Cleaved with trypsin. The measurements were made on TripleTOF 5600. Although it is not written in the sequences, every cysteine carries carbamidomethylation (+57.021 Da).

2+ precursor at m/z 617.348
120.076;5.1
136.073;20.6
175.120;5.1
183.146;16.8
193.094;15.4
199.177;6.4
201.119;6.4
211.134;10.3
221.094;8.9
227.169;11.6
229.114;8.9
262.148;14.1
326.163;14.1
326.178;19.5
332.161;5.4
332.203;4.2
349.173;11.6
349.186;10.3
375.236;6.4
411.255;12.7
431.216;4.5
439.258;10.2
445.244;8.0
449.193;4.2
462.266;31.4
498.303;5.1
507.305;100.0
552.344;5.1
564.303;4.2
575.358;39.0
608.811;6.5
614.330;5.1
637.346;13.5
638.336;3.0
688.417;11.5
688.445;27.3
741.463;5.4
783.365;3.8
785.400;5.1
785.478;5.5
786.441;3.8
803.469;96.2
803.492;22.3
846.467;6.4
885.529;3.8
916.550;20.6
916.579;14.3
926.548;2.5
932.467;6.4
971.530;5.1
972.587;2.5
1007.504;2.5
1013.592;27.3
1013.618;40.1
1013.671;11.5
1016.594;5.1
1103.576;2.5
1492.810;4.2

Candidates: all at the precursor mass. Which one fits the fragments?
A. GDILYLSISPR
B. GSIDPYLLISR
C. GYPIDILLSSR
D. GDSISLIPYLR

C, that is, GYPIDILLSSR.

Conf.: 0.99
Explained peaks:
136.07  immonium Y
175.12  y1
193.09  a2
221.09  b2
262.15  y2
332.16  y3-NH3
349.19  y3
439.26  int. PIDI
445.24  y4-NH3
462.27  y4
498.30  y9-H2O²⁺
507.31  y9²⁺
552.34  int. PIDIL
575.36  y5
688.45  y6
786.44  y7-NH3
803.47  y7
916.55  y8
1013.59  y9